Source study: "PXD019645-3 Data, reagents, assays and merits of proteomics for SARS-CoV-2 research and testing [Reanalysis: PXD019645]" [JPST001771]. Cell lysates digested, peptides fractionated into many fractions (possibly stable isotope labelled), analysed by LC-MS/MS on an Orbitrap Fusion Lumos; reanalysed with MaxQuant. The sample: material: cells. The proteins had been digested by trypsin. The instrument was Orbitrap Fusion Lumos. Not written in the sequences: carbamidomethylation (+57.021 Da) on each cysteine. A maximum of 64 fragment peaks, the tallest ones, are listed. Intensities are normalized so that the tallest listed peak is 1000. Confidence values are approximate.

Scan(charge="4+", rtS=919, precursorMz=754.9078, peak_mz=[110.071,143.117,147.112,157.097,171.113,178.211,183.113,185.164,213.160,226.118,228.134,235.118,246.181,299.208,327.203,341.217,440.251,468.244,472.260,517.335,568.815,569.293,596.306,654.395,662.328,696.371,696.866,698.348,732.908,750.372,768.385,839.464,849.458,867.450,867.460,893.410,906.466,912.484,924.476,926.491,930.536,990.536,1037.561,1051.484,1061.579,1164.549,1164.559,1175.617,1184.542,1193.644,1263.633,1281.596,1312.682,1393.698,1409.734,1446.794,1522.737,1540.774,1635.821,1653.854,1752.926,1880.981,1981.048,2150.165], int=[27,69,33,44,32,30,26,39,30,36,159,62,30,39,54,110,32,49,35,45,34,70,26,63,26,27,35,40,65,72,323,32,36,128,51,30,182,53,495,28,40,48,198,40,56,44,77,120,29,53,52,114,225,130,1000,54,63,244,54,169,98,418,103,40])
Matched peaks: y1 = 147.112 | y2 = 246.181 | y5 = 517.335 | y6 = 654.395 | y8 = 930.536 | y9 = 1061.579 | y10 = 1175.617 | y11 = 1312.682 | y12 = 1409.734 | y13 = 1540.774 | y14 = 1653.854 | y15 = 1752.926 | y16^2 = 912.484 | y17 = 1880.981 | y18^2 = 990.536 | y20 = 2150.165 | b4 = 440.251 | b5 = 569.293 | b7 = 768.385 | b8 = 867.460 | b9 = 924.476 | b10 = 1037.561 | b12 = 1193.644 | y12-18^2 = 696.371 | y12-17^2 = 696.866 | b7-18 = 750.372 | b9-18 = 906.466 | a2 = 171.113 | a8 = 839.464 | internal VG = 157.097 | internal IV-28 = 185.164 | internal IV = 213.160 | internal PQ = 226.118 | internal AVG = 228.134 | internal PH = 235.118 | internal GIVG = 327.203 | internal AVGI = 341.217 | internal PQIE = 468.244 | internal PQIEQ = 596.306 | immonium H = 110.071
Ranking: {"TPQIEQAVGIVGAVIMPHNMYLHSALVK": "98%"}
Modifications: none | Molecular formula: C136H222N36O37S2 | Bonds covered: 20 of 27 | Precursor neutral mass: 3015.602 Da | Residues the ladder does not order: T1-I4, Q6-A7, Y21-L22, S24-L26